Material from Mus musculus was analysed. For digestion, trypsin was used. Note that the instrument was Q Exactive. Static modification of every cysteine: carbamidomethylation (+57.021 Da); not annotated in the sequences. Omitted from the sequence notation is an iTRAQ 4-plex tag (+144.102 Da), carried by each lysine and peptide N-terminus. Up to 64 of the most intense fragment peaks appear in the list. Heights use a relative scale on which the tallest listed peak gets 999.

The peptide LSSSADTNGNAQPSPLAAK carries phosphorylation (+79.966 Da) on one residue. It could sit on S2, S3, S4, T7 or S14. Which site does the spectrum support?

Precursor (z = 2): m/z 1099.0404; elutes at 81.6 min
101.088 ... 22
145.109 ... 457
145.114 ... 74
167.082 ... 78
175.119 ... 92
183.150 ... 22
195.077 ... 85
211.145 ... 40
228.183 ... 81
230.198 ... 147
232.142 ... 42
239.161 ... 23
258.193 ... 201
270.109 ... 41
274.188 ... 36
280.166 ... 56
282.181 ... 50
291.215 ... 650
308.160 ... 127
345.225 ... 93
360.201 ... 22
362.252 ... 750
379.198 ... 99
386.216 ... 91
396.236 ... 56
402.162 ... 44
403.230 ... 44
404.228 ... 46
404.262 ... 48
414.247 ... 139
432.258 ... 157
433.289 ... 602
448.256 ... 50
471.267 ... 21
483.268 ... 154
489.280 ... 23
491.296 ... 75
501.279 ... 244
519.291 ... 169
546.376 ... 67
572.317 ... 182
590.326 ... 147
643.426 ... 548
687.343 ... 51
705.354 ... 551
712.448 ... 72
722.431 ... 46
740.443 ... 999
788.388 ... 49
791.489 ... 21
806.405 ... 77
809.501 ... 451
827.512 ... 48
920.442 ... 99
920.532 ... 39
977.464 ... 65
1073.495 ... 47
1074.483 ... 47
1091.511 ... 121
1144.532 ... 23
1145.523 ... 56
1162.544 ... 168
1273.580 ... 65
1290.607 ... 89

b8 at 920.442, b10 at 1091.511 and b11 at 1162.544 will fit S14 but will not fit T7. S14 accounts for b4 at 519.291, b6 at 705.354 and b11 at 1162.544, which S4 cannot do. When tested against b4 at 519.291, b6 at 705.354 and b11 at 1162.544, the placement at S14 holds and the placement at S3 does not. The answer is S14, corresponding to LSSSADTNGNAQPS[+79.9663]PLAAK.

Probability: 99%
Assignments:
- 145.109: intact tag
- 183.150: int PL-28
- 211.145: int PL
- 230.198: a1
- 258.193: b1
- 274.188: y1-17
- 282.181: int PLA
- 291.215: y1
- 345.225: b2
- 362.252: y2
- 402.162: int ADTN
- 404.262: a3
- 414.247: b3-18
- 432.258: b3
- 433.289: y3
- 491.296: a4
- 501.279: b4-18
- 519.291: b4
- 546.376: y4
- 572.317: b5-18
- 590.326: b5
- 643.426: y5
- 687.343: b6-18
- 705.354: b6
- 712.448: y6-98
- 788.388: b7-18
- 806.405: b7
- 809.501: y7-98
- 920.442: b8
- 977.464: b9
- 1073.495: b10-18
- 1074.483: b10-17
- 1091.511: b10
- 1144.532: b11-18
- 1145.523: b11-17
- 1162.544: b11
- 1273.580: b12-17
- 1290.607: b12